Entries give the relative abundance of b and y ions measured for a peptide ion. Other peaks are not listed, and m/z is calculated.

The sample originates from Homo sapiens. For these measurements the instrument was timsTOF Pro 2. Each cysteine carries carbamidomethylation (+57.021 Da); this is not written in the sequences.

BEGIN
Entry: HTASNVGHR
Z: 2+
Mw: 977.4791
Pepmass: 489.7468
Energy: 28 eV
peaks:
369.199=0.60 (y_3); 468.268=0.37 (y_4); 511.226=1.00 (b_5);
582.311=0.46 (y_5); 667.316=0.68 (b_7); 669.343=0.70 (y_6);
740.380=0.91 (y_7); 841.427=0.84 (y_8)
END

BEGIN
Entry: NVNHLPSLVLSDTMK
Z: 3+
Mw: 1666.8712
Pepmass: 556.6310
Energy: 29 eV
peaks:
379.201=0.28 (y_3); 381.698=0.71 (b_7++); 397.210=0.67 (y_7++);
465.220=0.26 (b_4); 494.228=0.34 (y_4); 578.305=0.54 (b_5);
581.260=0.78 (y_5); 645.346=0.28 (b_12++); 694.344=1.00 (y_6);
695.870=0.65 (b_13++); 762.389=0.79 (b_7); 793.412=0.29 (y_7);
875.473=0.56 (b_8); 974.542=0.48 (b_9); 993.529=0.28 (y_9);
1090.581=0.13 (y_10)
END

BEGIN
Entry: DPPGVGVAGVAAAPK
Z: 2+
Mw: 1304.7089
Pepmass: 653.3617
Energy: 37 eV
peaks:
213.087=0.48 (b_2); 244.166=0.38 (y_2); 310.140=0.24 (b_3);
315.203=0.12 (y_3); 367.161=0.53 (b_4); 386.240=0.72 (y_4);
457.277=0.59 (y_5); 466.230=0.62 (b_5); 523.251=0.38 (b_6);
613.367=0.26 (y_7); 622.320=0.11 (b_7); 684.404=0.22 (y_8);
693.357=0.14 (b_8); 750.378=0.25 (b_9); 783.472=0.11 (y_9);
840.494=1.00 (y_10); 849.446=0.85 (b_10); 920.484=0.12 (b_11);
939.562=0.11 (y_11); 996.584=0.14 (y_12); 1062.558=0.39 (b_13);
1093.636=0.11 (y_13)
END

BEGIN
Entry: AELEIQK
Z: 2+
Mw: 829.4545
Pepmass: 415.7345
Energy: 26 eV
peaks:
201.087=0.05 (b_2); 275.171=0.05 (y_2); 314.171=0.06 (b_3);
388.255=0.53 (y_3); 443.214=0.11 (b_4); 517.298=0.55 (y_4);
556.298=0.02 (b_5); 630.382=1.00 (y_5); 684.356=0.01 (b_6);
759.425=0.23 (y_6)
END

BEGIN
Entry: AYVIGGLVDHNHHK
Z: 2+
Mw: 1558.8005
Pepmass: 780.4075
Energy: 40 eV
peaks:
235.108=1.00 (b_2); 284.172=0.51 (y_2); 334.176=0.93 (b_3);
421.231=0.98 (y_3); 535.274=0.62 (y_4); 561.303=0.58 (b_6);
672.332=0.49 (y_5); 674.387=0.51 (b_7); 787.359=0.62 (y_6);
886.428=0.51 (y_7); 1056.533=0.93 (y_9); 1113.555=0.51 (y_10);
1226.639=0.22 (y_11)
END

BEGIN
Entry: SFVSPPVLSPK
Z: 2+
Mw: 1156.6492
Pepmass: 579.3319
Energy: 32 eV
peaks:
235.108=0.52 (b_2); 244.166=0.19 (y_2); 331.198=0.41 (y_3);
334.176=0.09 (b_3); 421.208=0.34 (b_4); 444.282=0.22 (y_4);
543.350=0.09 (y_5); 615.314=0.22 (b_6); 640.403=0.54 (y_6);
714.382=0.20 (b_7); 737.456=1.00 (y_7); 824.488=0.93 (y_8);
923.556=0.20 (y_9)
END